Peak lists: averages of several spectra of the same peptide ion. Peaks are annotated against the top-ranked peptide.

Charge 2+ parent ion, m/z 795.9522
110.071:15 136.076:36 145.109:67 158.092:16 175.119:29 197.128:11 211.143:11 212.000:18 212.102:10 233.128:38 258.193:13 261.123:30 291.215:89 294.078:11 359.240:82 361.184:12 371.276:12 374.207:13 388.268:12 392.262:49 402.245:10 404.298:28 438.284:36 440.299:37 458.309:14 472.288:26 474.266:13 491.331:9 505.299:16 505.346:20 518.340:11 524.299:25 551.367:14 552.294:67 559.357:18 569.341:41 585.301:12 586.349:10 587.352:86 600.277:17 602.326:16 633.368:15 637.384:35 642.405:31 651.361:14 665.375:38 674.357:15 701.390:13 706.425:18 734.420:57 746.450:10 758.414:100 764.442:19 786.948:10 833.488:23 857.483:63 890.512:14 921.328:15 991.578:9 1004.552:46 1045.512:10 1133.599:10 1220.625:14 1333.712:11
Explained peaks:
intact tag 145.109
y1-NH3 158.092
y1 175.119
b1 258.193
y3 359.240
b2 371.276
b3-H2O 440.299
b3 458.309
y4 474.266
a4 559.357
b4-H2O 569.341
y5-NH3 585.301
b4 587.352
y5 602.326
y6 701.390
a5 706.425
b5 734.420
y7 758.414
parent-H2O²⁺ 786.948
b6 833.488
y8 857.483
b7 890.512
y9 1004.552
y10 1133.599
y11 1220.625
y12 1333.712
Interpretation: (itraq4)-ILSEFVGVQDALR
How sure: 99%
Could also be: nothing close
Modified residues: an iTRAQ 4-plex tag on the N-terminus
Monoisotopic mass: 1589.8899 Da
Cleavages seen: 11 of 12
Residues whose order the peaks leave open: A11-L12

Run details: Taxon: Plasmodium falciparum. MS/MS fragmentation: HCD.